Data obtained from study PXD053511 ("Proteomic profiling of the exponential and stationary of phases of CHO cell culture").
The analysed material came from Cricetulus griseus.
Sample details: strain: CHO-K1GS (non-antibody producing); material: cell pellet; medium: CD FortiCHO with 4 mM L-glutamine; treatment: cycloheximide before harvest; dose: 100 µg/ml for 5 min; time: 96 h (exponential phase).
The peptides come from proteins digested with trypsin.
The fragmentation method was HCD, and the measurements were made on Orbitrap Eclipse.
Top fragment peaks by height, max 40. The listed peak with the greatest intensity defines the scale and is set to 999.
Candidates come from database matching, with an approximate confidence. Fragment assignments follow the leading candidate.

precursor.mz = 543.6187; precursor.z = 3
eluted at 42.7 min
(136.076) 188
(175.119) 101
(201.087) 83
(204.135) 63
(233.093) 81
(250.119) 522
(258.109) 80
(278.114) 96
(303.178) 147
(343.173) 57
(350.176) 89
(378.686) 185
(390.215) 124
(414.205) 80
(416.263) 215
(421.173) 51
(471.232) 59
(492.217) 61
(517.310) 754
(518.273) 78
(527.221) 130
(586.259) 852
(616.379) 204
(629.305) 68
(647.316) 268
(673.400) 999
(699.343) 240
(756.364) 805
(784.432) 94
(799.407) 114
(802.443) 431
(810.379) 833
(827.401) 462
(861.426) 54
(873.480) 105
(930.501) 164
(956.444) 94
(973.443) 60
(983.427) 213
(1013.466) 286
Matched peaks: 175.119: y1, 303.178: y2, 416.263: y3, 517.310: y4, 616.379: y5, 673.400: y6, 802.443: y7, 873.480: y8, 930.501: y9, 343.173: b3, 471.232: b5, 586.259: b6, 699.343: b7, 350.176: b7^2, 756.364: b8, 378.686: b8^2, 827.401: b9, 414.205: b9^2, 956.444: b10, 1013.466: b11, 784.432: y7-H2O, 810.379: b9-NH3, 799.407: a9, 201.087: int AE, 258.109: int GAE
Call: RADGADLGAEGVTLQR [99%]
PTMs: none
Chemical formula: C66H113N23O25
Monoisotopic mass: 1627.8278 Da
Precursor mass error: +4.0 ppm
Bond coverage: 12 of 15
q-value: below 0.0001
Taxon: Cricetulus griseus
Observed mass: 1627.834 Da
Order not fixed by the main ion series: R1-D3, G4-A5
Another precursor seems to contribute: NYYEQWGK/2 at m/z 544.25, with 204.135: y2, 278.114: b2, 390.215: y3, 518.273: y4, 647.316: y5, 973.443: y7